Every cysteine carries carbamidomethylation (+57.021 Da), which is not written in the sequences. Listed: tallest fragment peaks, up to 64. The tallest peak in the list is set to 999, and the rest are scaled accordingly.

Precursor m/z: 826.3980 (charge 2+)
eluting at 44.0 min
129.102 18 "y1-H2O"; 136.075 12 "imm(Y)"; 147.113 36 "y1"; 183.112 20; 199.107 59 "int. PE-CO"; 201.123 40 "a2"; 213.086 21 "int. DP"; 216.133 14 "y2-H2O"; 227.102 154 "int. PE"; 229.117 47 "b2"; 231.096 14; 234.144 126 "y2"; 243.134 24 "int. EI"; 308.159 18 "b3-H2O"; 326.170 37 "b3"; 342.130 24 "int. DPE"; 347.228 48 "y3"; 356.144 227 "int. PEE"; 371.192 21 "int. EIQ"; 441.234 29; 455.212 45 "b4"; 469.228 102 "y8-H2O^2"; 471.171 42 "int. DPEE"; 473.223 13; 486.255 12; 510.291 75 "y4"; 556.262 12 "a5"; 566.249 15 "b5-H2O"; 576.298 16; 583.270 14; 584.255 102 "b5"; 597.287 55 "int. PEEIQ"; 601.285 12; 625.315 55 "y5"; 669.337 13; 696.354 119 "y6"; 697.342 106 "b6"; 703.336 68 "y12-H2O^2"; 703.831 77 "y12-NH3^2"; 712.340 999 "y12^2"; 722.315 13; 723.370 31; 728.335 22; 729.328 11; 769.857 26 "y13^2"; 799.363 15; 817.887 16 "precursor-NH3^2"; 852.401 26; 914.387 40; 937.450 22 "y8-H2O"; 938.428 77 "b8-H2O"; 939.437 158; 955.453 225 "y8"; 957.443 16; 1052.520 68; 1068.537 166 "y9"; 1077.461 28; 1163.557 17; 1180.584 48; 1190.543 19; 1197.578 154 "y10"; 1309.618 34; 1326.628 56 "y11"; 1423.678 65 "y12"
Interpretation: LDPEEIQMADYISK
Assignment confidence: very strong, 99%
Molecular formula: C72H114N16O26S
Theoretical neutral mass: 1650.7811 Da
Mass error: +0.2 ppm
Share of listed intensity explained: 84%
Backbone bonds with an ion: 12 of 13
Measured neutral mass: 1650.781 Da

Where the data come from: Conditions of this sample: run type: standard. Fragmented by HCD. Sample: chemically synthesised peptides.